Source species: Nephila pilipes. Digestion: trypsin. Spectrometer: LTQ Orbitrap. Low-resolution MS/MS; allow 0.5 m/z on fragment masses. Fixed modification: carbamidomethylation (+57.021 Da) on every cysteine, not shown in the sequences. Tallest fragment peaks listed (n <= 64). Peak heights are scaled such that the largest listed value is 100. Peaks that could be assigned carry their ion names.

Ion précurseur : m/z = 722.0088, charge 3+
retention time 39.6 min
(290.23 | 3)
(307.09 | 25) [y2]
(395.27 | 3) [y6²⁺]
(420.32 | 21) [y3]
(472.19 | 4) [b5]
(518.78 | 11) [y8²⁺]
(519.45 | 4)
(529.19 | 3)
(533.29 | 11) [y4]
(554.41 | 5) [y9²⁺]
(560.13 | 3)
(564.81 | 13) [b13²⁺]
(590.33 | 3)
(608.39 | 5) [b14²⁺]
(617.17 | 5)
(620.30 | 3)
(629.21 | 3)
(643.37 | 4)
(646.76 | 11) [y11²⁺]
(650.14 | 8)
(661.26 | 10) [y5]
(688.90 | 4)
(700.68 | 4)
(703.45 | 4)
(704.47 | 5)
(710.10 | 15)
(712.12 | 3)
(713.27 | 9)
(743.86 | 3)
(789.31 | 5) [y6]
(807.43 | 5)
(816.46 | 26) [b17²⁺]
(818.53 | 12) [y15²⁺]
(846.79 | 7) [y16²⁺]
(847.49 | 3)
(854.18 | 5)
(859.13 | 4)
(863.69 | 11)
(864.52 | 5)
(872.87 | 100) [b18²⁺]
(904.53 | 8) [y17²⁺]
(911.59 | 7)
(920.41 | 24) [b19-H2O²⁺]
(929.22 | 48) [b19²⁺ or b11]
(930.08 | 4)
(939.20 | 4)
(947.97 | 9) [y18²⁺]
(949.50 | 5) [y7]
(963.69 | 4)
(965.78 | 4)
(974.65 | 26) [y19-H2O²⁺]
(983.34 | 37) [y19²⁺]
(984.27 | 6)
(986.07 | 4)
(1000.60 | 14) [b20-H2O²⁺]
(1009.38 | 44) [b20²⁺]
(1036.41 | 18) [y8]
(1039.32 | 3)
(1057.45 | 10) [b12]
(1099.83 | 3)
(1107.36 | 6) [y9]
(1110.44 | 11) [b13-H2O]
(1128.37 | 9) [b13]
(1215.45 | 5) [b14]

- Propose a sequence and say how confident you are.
  VVASDGGGTQGQASCQQILCK [0.99]

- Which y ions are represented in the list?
  y2, y3, y4, y5, y6, y7, y8, y9, y11, y15, y16, y17, y18 and y19.

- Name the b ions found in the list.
  b5, b12, b13, b14, b17, b18 and b20.

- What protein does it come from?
  Spider venom protein (NCL1_22245, A0A8X6PME1), residues 23 to 43.